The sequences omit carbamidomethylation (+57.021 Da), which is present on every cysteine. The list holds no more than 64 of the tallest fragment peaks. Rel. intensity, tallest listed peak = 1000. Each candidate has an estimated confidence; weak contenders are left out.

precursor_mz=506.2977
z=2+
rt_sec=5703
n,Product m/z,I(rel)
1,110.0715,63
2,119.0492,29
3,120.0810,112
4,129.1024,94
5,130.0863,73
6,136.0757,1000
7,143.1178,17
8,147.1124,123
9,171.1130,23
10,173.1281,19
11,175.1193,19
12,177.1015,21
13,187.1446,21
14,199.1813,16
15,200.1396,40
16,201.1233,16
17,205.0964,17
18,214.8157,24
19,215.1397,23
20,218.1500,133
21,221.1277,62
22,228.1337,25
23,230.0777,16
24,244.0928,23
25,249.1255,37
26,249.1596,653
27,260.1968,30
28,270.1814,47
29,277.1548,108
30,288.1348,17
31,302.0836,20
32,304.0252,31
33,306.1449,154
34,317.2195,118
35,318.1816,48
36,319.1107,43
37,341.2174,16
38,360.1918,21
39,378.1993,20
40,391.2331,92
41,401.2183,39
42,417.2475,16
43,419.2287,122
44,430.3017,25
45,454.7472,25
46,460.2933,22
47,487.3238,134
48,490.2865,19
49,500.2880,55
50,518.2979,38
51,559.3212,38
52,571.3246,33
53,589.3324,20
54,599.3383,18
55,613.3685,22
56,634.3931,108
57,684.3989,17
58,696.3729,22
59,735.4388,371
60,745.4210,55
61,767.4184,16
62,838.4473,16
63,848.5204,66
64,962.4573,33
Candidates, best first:
1) YLTFGLVAK	99%
Mods: none; Elemental formula: C50H78N10O12; Theoretical neutral mass: 1010.5801 Da; Intensity explained: 80%; Bond coverage: 8 of 8; Protein: Conjugal transfer protein TraF (HCBAA847_1892, A0AAI8MQB3); Protein positions: 415-423; Species: Helicobacter cinaedi; Measured neutral mass: 1010.581 Da
Fragment annotation:
Y immonium: 136.08
a2: 249.16
y7: 735.44
int. TFG: 306.14
y5: 487.32
y2: 218.15
y1: 147.11
int. LTFG: 419.23
y3: 317.22
F immonium: 120.08
y6: 634.39
b2: 277.15
y1-H2O: 129.10
y1-NH3: 130.09
y8: 848.52
int. TF-CO: 221.13
int. FGL: 318.18
int. GLV: 270.18
y2-H2O: 200.14
int. TF: 249.13
y4: 430.30
int. GL: 171.11
int. LT: 215.14
int. LT-CO: 187.14
int. FG-CO: 177.10
b3-H2O: 360.19
b3: 378.20
int. FG: 205.10
int. GL-CO: 143.12
int. TFG-H2O: 288.13
int. FGLV: 417.25
y2-NH3: 201.12
int. GLVA: 341.22

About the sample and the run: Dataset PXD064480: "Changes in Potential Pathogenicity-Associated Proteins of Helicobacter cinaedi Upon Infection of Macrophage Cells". Biological source: Helicobacter cinaedi CCUG 18818 = ATCC BAA-847. The sample: strain: ATCC BAA-847. Peptides were generated by digestion with trypsin. Instrument | Q Exactive HF.